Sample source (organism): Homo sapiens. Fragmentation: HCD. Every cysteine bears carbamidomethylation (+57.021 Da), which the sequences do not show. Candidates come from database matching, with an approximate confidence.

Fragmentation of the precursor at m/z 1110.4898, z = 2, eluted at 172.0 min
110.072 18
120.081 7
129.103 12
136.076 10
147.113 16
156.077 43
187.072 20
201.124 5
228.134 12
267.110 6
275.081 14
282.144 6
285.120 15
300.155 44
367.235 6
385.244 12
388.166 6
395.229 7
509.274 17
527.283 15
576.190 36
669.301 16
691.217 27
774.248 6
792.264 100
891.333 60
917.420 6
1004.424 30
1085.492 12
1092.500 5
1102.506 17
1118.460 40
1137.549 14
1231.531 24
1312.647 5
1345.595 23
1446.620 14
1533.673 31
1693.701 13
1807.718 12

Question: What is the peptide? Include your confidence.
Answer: EGLLNCSTNLNLVTDCMEH 99%

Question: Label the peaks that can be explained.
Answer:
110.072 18 immonium H
120.081 7 none
129.103 12 none
136.076 10 none
147.113 16 none
156.077 43 y1
187.072 20 b2
201.124 5 internal VT
228.134 12 internal LN
267.110 6 y2-H2O
275.081 14 internal NC
282.144 6 b3-H2O
285.120 15 y2
300.155 44 b3
367.235 6 none
385.244 12 none
388.166 6 internal LNC
395.229 7 b4-H2O
509.274 17 b5-H2O
527.283 15 b5
576.190 36 y4
669.301 16 b6-H2O
691.217 27 y5
774.248 6 y6-H2O
792.264 100 y6
891.333 60 y7
917.420 6 none
1004.424 30 y8
1085.492 12 b10-NH3
1092.500 5 none
1102.506 17 b10
1118.460 40 y9
1137.549 14 none
1231.531 24 y10
1312.647 5 none
1345.595 23 y11
1446.620 14 y12
1533.673 31 y13
1693.701 13 y14
1807.718 12 y15

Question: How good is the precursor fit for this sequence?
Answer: The calculated m/z equals 1110.4901; accordingly, the error equals -0.3 ppm.

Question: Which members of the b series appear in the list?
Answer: b2, b3, b5 and b10.

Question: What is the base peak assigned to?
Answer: The identity of the m/z 792.264 peak is y6: the last 6 residues (TDCMEH), charge 1+.